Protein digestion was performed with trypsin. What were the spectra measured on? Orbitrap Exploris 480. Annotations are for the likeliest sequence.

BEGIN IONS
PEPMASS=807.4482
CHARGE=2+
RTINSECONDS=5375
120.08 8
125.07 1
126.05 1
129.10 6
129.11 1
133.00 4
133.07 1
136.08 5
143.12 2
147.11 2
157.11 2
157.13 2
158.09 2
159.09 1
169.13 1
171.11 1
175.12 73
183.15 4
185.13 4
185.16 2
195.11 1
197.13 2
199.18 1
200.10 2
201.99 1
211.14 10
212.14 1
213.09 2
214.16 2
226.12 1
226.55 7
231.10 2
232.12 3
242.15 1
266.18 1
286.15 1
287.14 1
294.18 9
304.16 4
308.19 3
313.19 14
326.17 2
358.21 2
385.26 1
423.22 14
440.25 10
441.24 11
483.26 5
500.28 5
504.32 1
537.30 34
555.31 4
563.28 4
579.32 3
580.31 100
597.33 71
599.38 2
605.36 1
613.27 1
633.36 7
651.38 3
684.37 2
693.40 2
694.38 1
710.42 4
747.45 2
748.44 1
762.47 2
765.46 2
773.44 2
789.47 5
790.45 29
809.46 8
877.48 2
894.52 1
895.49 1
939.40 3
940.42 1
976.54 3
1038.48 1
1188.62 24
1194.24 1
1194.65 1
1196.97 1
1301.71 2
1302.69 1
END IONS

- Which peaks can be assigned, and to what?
  immonium R = 129.11, immonium Y = 136.08, y1-H2O = 157.11, a2 = 157.13, y1-NH3 = 158.09, y1 = 175.12, b2 = 185.13, b3 = 313.19, int(IPD) = 326.17, y3 = 385.26, y5 = 599.38, y7 = 877.48, y8 = 976.54, y10 = 1188.62, y11 = 1301.71

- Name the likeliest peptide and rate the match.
  LAQIPDVYDLTPIR
Probability correct: 0.95

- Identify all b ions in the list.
  b2 and b3.

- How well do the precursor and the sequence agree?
  The m/z calculates to 807.4485, so the error is -0.4 ppm.